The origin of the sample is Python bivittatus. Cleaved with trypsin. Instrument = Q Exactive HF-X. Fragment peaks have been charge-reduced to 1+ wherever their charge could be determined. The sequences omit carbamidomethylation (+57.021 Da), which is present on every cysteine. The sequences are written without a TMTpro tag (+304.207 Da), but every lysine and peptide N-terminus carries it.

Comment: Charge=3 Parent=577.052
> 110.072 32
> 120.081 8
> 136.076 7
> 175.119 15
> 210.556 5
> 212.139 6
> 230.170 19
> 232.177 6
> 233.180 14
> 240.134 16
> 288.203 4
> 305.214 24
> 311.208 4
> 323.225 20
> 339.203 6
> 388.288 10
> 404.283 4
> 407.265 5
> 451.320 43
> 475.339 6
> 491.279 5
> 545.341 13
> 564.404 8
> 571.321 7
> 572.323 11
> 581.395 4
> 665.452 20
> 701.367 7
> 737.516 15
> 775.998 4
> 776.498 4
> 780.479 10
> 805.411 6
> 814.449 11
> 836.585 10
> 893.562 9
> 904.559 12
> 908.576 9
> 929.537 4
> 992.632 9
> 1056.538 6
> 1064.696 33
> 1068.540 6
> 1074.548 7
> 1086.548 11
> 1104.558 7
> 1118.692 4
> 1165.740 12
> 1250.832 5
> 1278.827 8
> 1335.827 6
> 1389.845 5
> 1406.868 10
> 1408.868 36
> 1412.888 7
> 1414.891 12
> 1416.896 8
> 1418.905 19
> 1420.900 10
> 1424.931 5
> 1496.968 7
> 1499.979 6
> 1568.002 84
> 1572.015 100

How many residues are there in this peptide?
7 residues long.

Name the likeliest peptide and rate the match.
KVLDTIK (99%)

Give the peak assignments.
305.214 tag ion, 451.320 y1, 475.339 b3^2, 564.404 y2, 665.452 y3, 737.516 b1, 780.479 y4, 836.585 b2, 893.562 y5, 992.632 y6, 1064.696 b4, 1165.740 b5, 1250.832 a6, 1278.827 b6

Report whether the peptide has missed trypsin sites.
1 in total, after K1.

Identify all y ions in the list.
y1, y2, y3, y4, y5 and y6.